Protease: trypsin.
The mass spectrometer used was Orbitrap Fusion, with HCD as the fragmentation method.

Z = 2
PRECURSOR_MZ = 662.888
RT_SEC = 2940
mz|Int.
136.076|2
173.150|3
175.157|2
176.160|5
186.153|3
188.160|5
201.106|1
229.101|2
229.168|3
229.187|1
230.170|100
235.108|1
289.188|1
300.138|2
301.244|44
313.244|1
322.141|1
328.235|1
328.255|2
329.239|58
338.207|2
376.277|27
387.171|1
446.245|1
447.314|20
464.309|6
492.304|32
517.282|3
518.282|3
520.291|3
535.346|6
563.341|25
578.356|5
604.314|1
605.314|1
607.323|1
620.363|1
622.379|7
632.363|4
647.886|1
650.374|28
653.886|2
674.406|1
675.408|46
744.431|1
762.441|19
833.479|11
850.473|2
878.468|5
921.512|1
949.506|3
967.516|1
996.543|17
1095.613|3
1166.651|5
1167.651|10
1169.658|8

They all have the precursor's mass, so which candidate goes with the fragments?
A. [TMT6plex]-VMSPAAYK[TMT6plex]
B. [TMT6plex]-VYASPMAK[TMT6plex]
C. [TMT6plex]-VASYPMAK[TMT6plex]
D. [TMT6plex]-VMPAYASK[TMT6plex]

Candidate B. Ion types: b and y; matched: 4 for A, 14 for B, 10 for C and 4 for D.

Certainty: 99%
Peak identities:
imm. Y	136.076
internal PM-CO	201.106
internal PM	229.101
cleaved tag	230.170
internal YA	235.108
internal PMA	300.138
a1	301.244
internal YAS	322.141
b1	329.239
y4++	338.207
y1	376.277
internal ASPM	387.171
y2	447.314
a2	464.309
b2	492.304
a3	535.346
b3	563.341
y3	578.356
a4	622.379
b4-H2O	632.363
b4	650.374
parent-H2O++	653.886
y4	675.408
y5-H2O	744.431
y5	762.441
y6	833.479
a6	850.473
b6	878.468
a7	921.512
b7	949.506
y7	996.543